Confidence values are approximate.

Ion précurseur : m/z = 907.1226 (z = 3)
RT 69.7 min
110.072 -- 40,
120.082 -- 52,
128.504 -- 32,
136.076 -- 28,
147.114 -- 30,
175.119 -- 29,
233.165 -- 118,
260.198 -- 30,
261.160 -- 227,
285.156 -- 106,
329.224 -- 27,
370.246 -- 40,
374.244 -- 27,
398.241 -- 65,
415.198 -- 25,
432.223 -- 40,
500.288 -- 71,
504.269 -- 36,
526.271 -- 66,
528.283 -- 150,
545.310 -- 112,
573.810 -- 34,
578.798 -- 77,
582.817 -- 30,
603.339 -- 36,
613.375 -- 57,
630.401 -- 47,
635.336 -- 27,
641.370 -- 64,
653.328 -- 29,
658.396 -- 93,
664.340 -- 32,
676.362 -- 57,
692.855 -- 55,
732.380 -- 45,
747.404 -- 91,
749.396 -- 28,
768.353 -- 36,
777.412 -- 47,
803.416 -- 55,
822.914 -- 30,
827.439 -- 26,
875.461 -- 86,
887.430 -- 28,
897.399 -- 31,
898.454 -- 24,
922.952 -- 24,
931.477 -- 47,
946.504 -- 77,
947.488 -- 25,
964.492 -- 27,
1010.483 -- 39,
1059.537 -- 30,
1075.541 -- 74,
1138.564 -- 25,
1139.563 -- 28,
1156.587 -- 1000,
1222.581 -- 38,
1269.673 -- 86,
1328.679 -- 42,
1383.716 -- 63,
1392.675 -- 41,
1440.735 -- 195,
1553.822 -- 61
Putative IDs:
1. ISVHYNIHSLYGLM(ox)EAQATESALR, probability 99%
PTMs: oxidation on M14
Chemical formula: C119H187N33O38S
Calculated mass: 2718.3436 Da
Precursor mass error: +0.9 ppm
Cleavages seen: 13 of 23
Protein match: Lysosomal alpha-glucosidase isoform X1 (gaa2, A0A8M3AXU8)
Organism: Danio rerio
Observed mass: 2718.346 Da
Ions assigned: 747.404 (y7+) | 875.461 (y8+) | 946.504 (y9+) | 1075.541 (y10+) | 526.271 (b9++) | 676.362 (y6+) | 692.855 (b12++) | 1328.679 (y13-CH4SO+) | 1392.675 (y13+) | 110.072 (H immonium) | 1222.581 (y11+) | 573.810 (b10-H2O++) | 664.340 (b11++) | 582.817 (b10++) | 822.914 (b14++) | 175.119 (y1+) | 887.430 (b15++) | 136.076 (Y immonium) | 749.396 (b13++) | 964.492 (b8+) | 827.439 (b7+) | 947.488 (b8-NH3+) | 922.952 (b16++)

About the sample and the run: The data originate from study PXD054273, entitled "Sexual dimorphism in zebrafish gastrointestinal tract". Organism(s): Danio rerio. Conditions of this sample: material: gastrointestinal tract. Digest: trypsin. Recorded with HCD fragmentation (instrument: Q Exactive HF).